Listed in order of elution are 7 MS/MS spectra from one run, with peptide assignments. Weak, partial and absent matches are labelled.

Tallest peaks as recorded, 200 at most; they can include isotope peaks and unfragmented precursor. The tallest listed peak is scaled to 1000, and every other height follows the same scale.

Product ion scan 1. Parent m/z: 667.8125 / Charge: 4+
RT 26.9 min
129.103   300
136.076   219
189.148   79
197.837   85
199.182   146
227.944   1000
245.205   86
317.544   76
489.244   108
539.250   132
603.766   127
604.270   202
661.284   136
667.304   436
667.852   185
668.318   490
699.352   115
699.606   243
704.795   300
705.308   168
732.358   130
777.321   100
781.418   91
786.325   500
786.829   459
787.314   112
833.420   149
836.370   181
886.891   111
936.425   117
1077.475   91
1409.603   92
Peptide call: LLKEGEEPTVYSDEDETKDENAR via the M+1 peak
Match confidence: good, 90%
Other possibilities: none
Monoisotopic mass: 2666.2195 Da | Observed mass: 2667.221 Da (M+1 peak)
Interpreted peaks: y4 at 489.244; y5 at 604.270; y6 at 732.358; y7 at 833.420; y9 at 1077.475; y9^2 at 539.250; y10^2 at 603.766; y11^2 at 661.284; y12^2 at 704.795; y13^2 at 786.325; y13-18^2 at 777.321; b7-18 at 781.418; a2 at 199.182; immonium Y at 136.076; y13^2 isotope at 786.829

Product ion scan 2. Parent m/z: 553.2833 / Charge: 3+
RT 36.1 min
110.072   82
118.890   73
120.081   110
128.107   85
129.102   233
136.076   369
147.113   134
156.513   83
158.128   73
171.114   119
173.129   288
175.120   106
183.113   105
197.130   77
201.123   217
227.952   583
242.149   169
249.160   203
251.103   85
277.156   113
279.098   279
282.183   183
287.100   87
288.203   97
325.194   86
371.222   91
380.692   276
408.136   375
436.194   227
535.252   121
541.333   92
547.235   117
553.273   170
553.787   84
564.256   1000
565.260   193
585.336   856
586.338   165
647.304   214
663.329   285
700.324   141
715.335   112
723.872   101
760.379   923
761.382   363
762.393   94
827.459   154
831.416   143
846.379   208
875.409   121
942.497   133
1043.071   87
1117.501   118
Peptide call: VTVAGLAGNDPVQC(+71.04)SR
Match confidence: fair, 75%
Other possibilities: none
Observed mass: 1656.828 Da
Interpreted peaks: y1 at 175.120; y3 at 436.194; y4 at 564.256; y5 at 663.329; y6 at 760.379; y6^2 at 380.692; y7 at 875.409; y10 at 1117.501; b2 at 201.123; b4 at 371.222; b6 at 541.333; y4-17 at 547.235; b2-18 at 183.113; b3-18 at 282.183; a2 at 173.129; internal VA at 171.114; internal PV at 197.130; internal AGL at 242.149; internal GND at 287.100; y4 isotope at 565.260; y6 isotope at 761.382

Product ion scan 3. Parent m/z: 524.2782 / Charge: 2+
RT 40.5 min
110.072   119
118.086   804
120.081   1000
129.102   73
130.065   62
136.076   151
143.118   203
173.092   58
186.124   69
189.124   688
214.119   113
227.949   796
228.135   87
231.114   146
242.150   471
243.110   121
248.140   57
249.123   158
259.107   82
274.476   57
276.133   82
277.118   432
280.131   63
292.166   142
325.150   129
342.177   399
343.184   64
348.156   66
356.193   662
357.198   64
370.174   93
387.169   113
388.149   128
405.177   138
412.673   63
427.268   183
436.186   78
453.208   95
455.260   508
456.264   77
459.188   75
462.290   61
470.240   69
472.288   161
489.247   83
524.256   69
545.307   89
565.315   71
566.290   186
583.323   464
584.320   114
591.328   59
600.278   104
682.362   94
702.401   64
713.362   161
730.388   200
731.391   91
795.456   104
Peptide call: IQNVQFEAV
Match confidence: firm, 99%
Other possibilities: none
Monoisotopic mass: 1046.5397 Da | Mass error: +2.1 ppm | Observed mass: 1046.542 Da
Interpreted peaks: y1 at 118.086; y2 at 189.124; b2 at 242.150; b3 at 356.193; b4 at 455.260; b5 at 583.323; b6 at 730.388; b5-18 at 565.315; b5-17 at 566.290; b6-17 at 713.362; a4 at 427.268; internal NV-28 at 186.124; internal NV at 214.119; internal VQ at 228.135; internal QN at 243.110; internal QF-28 at 248.140; internal FE-28 at 249.123; internal FE-18 at 259.107; internal QF at 276.133; internal FE at 277.118; internal QNV at 342.177; internal FEA at 348.156; internal QFE-18 at 387.169; internal QFE at 405.177; internal NVQF at 489.247; immonium F at 120.081; internal QNV isotope at 343.184; b3 isotope at 357.198; b4 isotope at 456.264; b6 isotope at 731.391

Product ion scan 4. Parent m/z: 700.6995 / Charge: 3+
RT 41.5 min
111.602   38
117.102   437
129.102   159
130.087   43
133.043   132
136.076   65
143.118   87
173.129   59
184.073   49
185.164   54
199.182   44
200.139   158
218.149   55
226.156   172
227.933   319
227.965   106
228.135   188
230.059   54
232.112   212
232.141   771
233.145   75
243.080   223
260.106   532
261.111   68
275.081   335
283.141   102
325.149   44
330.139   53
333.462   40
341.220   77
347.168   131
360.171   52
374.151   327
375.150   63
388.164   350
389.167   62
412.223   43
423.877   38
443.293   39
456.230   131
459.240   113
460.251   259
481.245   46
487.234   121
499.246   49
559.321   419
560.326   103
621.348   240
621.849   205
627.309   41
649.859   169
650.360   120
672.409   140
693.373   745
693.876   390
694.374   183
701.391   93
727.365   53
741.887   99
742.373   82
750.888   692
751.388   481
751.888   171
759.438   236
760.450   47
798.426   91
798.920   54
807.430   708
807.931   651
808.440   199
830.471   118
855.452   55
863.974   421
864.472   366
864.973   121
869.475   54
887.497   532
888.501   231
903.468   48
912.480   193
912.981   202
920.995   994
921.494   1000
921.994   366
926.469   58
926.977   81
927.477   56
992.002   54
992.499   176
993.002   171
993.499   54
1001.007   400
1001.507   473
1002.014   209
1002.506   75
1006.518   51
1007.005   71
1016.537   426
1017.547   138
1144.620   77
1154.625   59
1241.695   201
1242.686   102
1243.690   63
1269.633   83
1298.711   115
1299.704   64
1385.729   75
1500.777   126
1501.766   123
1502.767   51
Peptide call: VC(+57.02)NLIDSGPKEGASIVLDGR
Match confidence: fair, 75%
Other possibilities: none
Observed mass: 2099.077 Da
Interpreted peaks: y2 at 232.141; y3 at 347.168; y4 at 460.251; y5 at 559.321; y6 at 672.409; y7 at 759.438; y8 at 830.471; y9 at 887.497; y10 at 1016.537; y12 at 1241.695; y12^2 at 621.348; y13 at 1298.711; y13^2 at 649.859; y14 at 1385.729; y14^2 at 693.373; y15 at 1500.777; y15^2 at 750.888; y16^2 at 807.430; y17^2 at 863.974; y18^2 at 920.995; y19^2 at 1001.007; b2 at 260.106; b3 at 374.151; b4 at 487.234; y3-17 at 330.139; y15-18^2 at 741.887; y15-17^2 at 742.373; y16-18^2 at 798.426; y17-17^2 at 855.452; y18-17^2 at 912.480; y19-18^2 at 992.002; y19-17^2 at 992.499; b18-17^2 at 926.469; a2 at 232.112; a4 at 459.240; internal NL-28 at 200.139; internal PK at 226.156; internal NL at 228.135; internal C(+57.02)N at 275.081; internal NLI at 341.220; internal C(+57.02)NL at 388.164; internal GPKE at 412.223; immonium C(cam) at 133.043; y2 isotope at 233.145; b2 isotope at 261.111; b3 isotope at 375.150; internal C(+57.02)NL isotope at 389.167; y5 isotope at 560.326; y12^2 isotope at 621.849; y13^2 isotope at 650.360; y14^2 isotope at 693.876; y14^2 2nd isotope at 694.374; y15^2 isotope at 751.388; y15^2 2nd isotope at 751.888; y16^2 isotope at 807.931; y16^2 2nd isotope at 808.440; y17^2 isotope at 864.472; y17^2 2nd isotope at 864.973; y9 isotope at 888.501; y18-17^2 isotope at 912.981; y18^2 isotope at 921.494; y18^2 2nd isotope at 921.994; b18-17^2 isotope at 926.977; b18-17^2 2nd isotope at 927.477; y19-17^2 isotope at 993.002; y19-17^2 2nd isotope at 993.499; y19^2 isotope at 1001.507; y19^2 2nd isotope at 1002.014; y10 isotope at 1017.547; y13 isotope at 1299.704

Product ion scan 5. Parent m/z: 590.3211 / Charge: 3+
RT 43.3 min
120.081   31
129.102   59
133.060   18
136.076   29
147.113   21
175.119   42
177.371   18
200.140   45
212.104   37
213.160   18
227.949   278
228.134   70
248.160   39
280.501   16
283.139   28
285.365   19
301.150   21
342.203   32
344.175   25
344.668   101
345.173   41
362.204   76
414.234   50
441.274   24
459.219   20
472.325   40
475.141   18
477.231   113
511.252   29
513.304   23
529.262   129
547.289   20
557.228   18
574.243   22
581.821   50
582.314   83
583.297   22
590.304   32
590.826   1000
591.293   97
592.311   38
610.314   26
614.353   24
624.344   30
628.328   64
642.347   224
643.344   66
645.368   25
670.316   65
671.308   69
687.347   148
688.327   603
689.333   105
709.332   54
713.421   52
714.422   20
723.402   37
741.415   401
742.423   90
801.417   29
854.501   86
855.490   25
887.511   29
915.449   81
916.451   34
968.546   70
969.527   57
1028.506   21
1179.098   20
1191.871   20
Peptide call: DGKIDLVINLPNN(+0.98)NTK
Match confidence: good, 90%
Other possibilities: DGKIDLVINLPN(+0.98)NNTK - speculative, 5%
The site of the modification is ambiguous.
Monoisotopic mass: 1767.9367 Da | Mass error: +2.7 ppm | Observed mass: 1767.941 Da
Interpreted peaks, taking the likeliest candidate: y1 at 147.113; y2 at 248.160; y3 at 362.204; y4 at 477.231; y6 at 688.327; y6^2 at 344.668; y7 at 801.417; y8 at 915.449; b3 at 301.150; b4 at 414.234; b5 at 529.262; b6 at 642.347; b7 at 741.415; b8 at 854.501; b9 at 968.546; y1-18 at 129.102; y4-18 at 459.219; y5-17 at 574.243; y6-18 at 670.316; y6-17 at 671.308; b3-18 at 283.139; b5-18 at 511.252; b6-18 at 624.344; b7-18 at 723.402; a6 at 614.353; a7 at 713.421; internal IN-28 at 200.140; internal PN at 212.104; internal LV at 213.160; internal IN at 228.134; internal IDL at 342.203; internal IDLV at 441.274; y6^2 isotope at 345.173; b6 isotope at 643.344; y6 isotope at 689.333; a7 isotope at 714.422; b7 isotope at 742.423; y8 isotope at 916.451

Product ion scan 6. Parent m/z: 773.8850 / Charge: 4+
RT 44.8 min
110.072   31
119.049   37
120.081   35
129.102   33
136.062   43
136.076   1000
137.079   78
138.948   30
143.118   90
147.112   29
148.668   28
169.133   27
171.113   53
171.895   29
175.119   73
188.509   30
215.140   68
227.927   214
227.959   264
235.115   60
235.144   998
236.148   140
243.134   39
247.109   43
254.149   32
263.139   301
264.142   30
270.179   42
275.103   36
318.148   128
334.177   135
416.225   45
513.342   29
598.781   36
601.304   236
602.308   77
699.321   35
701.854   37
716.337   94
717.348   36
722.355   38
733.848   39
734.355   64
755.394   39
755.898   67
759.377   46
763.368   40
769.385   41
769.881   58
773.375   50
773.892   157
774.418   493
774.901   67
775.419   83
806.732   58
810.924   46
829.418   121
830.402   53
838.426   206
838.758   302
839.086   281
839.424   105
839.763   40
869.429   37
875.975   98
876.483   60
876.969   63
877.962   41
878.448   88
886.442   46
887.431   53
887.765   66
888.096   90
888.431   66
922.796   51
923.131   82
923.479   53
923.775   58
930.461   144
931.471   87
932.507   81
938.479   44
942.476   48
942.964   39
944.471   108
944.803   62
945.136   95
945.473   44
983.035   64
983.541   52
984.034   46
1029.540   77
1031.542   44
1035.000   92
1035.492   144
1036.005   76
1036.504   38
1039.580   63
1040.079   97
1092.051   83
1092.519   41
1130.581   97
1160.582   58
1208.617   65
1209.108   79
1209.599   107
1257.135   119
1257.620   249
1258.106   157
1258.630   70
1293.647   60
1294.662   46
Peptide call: YVAVM(+15.99)PPHIGEQPLTGAYTVTLDGQGPSR plus a sodium ion in place of a proton (+21.982 Da), site not determined
Match confidence: good, 85%
Other possibilities: none
Observed mass: 3091.511 Da
Interpreted peaks: y1 at 175.119; y4 at 416.225; y6 at 601.304; y7 at 716.337; y8 at 829.418; y9 at 930.461; y10 at 1029.540; y11 at 1130.581; y12 at 1293.647; y20^2 at 1035.000; y23^2 at 1208.617; y24^2 at 1257.135; y24^3 at 838.426; y25^3 at 887.431; b2 at 263.139; b3 at 334.177; a2 at 235.144; precursor-18^4 at 769.385; internal VA-28 at 143.118; internal VA at 171.113; internal LT at 215.140; internal VM(+15.99) at 247.109; internal VAV at 270.179; internal AVM(+15.99) at 318.148; immonium H at 110.072; immonium Y at 136.076; immonium Y isotope at 137.079; a2 isotope at 236.148; b2 isotope at 264.142; y6 isotope at 602.308; y24^3 isotope at 838.758; y24^3 2nd isotope at 839.086; y24^3 3rd isotope at 839.424; y25^3 isotope at 887.765; y25^3 2nd isotope at 888.096; y25^3 3rd isotope at 888.431; y9 isotope at 931.471

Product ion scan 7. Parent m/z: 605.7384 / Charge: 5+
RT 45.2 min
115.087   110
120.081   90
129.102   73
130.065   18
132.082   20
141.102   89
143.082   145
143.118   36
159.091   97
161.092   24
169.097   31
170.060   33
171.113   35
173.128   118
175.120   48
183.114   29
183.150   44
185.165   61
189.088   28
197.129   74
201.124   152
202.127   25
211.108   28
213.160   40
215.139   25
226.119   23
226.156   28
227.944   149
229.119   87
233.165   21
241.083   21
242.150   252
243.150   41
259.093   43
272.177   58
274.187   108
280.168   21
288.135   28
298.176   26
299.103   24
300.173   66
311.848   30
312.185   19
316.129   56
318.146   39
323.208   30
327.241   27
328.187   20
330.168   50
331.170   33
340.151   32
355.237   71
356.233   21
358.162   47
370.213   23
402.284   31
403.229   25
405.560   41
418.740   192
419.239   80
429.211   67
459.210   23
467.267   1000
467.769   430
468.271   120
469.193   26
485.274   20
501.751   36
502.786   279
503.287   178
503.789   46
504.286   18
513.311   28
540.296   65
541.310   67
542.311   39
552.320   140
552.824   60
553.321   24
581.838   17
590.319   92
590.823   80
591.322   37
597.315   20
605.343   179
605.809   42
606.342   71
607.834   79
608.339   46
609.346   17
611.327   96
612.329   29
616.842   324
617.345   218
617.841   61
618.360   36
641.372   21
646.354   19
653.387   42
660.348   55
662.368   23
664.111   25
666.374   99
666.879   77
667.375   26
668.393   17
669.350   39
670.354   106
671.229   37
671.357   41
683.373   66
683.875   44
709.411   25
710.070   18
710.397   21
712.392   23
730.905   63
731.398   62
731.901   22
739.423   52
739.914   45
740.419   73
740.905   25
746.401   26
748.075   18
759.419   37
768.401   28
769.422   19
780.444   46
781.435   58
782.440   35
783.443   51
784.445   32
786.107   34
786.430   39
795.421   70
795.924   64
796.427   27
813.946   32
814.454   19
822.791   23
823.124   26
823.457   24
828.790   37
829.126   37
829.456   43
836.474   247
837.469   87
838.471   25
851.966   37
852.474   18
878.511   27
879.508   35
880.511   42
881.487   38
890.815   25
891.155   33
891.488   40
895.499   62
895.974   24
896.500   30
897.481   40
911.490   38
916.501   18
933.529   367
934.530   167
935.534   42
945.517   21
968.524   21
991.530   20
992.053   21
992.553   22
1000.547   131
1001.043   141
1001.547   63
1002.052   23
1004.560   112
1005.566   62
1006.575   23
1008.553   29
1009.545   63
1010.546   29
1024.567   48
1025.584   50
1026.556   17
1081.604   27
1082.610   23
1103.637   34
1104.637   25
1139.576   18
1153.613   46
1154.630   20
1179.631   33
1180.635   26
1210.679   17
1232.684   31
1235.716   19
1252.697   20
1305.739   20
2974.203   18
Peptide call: AVLWELHKPFTIEDIEVAPPKAHEVR
Match confidence: good, 90%
Other possibilities: none
Monoisotopic mass: 3023.6233 Da | Mass error: +10.7 ppm | Source protein: Alcohol dehydrogenase 1 (Adh1, P00329) | Protein's organism: Mus musculus | Observed mass: 3023.656 Da
Interpreted peaks: y1 at 175.120; y2 at 274.187; y3 at 403.229; y4 at 540.296; y5 at 611.327; y6 at 739.423; y6^2 at 370.213; y7 at 836.474; y7^2 at 418.740; y8 at 933.529; y8^2 at 467.267; y8^3 at 311.848; y9 at 1004.560; y9^2 at 502.786; y10 at 1103.637; y10^2 at 552.320; y11 at 1232.684; y11^2 at 616.842; y13^2 at 730.905; y14^2 at 795.421; y15^2 at 851.966; y18^3 at 683.373; b2 at 171.113; y8-17 at 916.501; y11-18^2 at 607.834; b12-18^2 at 709.411; a2 at 143.118; internal AP-28 at 141.102; internal AP at 169.097; internal VL-28 at 185.165; internal TI-18 at 197.129; internal DI-28 at 201.124; internal VL at 213.160; internal TI at 215.139; internal KP at 226.156; internal DI at 229.119; internal LW-28 at 272.177; internal WE-28 at 288.135; internal LW at 300.173; internal WE at 316.129; internal PPK at 323.208; internal IED-18 at 340.151; internal IED at 358.162; internal LWE at 429.211; internal TIED at 459.210; internal PPKAHE at 660.348; internal PKAHEV at 662.368; immonium F at 120.081; immonium W at 159.091; internal DI-28 isotope at 202.127; y8^3 isotope at 312.185; y7^2 isotope at 419.239; y8^2 isotope at 467.769; y8^2 2nd isotope at 468.271; y9^2 isotope at 503.287; y9^2 2nd isotope at 503.789; y9^2 3rd isotope at 504.286; y10^2 isotope at 552.824; y10^2 2nd isotope at 553.321; y11-18^2 isotope at 608.339; y5 isotope at 612.329; y11^2 isotope at 617.345; y11^2 2nd isotope at 617.841; y14^2 isotope at 795.924; y14^2 2nd isotope at 796.427; y15^2 isotope at 852.474; y8 isotope at 934.530; y8 2nd isotope at 935.534; y9 isotope at 1005.566; y9 2nd isotope at 1006.575; y10 isotope at 1104.637

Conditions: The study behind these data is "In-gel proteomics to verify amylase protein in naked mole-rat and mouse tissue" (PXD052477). The study's record names Mus musculus and Heterocephalus glaber. The sample: extract: in-gel tryptic digest. Enzymatic digestion was performed using trypsin. Mass spectrometer: Orbitrap Exploris 480. Fragmentation method: HCD.